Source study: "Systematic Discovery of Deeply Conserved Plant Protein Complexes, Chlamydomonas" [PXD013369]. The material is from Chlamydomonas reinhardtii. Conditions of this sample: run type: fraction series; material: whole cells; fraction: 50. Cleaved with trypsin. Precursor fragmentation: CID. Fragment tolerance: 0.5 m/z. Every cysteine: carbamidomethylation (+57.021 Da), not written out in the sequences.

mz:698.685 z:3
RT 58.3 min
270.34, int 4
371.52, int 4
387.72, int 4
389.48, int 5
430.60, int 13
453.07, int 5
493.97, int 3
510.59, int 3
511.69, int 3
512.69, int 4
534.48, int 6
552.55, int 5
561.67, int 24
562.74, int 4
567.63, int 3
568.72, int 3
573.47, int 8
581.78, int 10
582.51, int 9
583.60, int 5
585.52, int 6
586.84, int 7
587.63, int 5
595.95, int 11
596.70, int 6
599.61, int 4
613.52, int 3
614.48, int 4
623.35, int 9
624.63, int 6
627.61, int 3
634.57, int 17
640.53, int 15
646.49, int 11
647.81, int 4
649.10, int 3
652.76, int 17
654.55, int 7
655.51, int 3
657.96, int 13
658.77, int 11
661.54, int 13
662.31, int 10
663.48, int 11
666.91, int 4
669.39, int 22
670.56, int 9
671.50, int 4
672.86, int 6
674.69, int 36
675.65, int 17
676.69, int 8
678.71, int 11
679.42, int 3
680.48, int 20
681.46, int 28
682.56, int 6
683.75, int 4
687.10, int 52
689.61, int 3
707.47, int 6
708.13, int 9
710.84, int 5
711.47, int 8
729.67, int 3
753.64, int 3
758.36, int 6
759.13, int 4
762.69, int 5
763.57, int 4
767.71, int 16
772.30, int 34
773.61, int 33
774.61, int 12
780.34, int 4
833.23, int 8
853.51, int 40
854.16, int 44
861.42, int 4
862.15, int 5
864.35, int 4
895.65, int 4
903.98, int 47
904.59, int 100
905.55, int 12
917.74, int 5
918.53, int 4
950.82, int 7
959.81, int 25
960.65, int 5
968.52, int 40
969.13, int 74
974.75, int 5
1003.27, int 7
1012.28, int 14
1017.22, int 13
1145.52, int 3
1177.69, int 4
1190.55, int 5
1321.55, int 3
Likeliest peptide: ASETYEVHSWMVLMGILK, confident
PTMs: none | Chemical formula: C95H148N22O27S2 | Calculated mass: 2093.0326 Da | Matched intensity: 52% | Bonds covered: 14 of 17 | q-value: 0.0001 | Protein: ATP-dependent Clp protease ATP-binding subunit CLPT4, chloroplastic (CLPT4, A8J353) | Location: 96-113 | Taxon: Chlamydomonas reinhardtii
Ion assignments: 270.34: b3-H2O+, 389.48: b4+, 430.60: y4+, 534.48: b5-H2O+, 552.55: b5+, 561.67: y5+, 562.74: y5+ isotope, 595.95: b10++, 646.49: y16+++, 652.76: b11-H2O++, 657.96: y11++, 661.54: b11++, 663.48: b6-H2O+, 674.69: y6+, 675.65: y6+ isotope, 681.46: b6+, 682.56: b6+ isotope, 767.71: b13++, 772.30: y13++, 773.61: y7+, 774.61: y7+ isotope, 833.23: b14++, 853.51: y14++, 903.98: y15++, 904.59: y8+, 905.55: y8+ isotope, 917.74: b8+, 959.81: y16-H2O++, 968.52: y16++, 974.75: b17++, 1012.28: y17++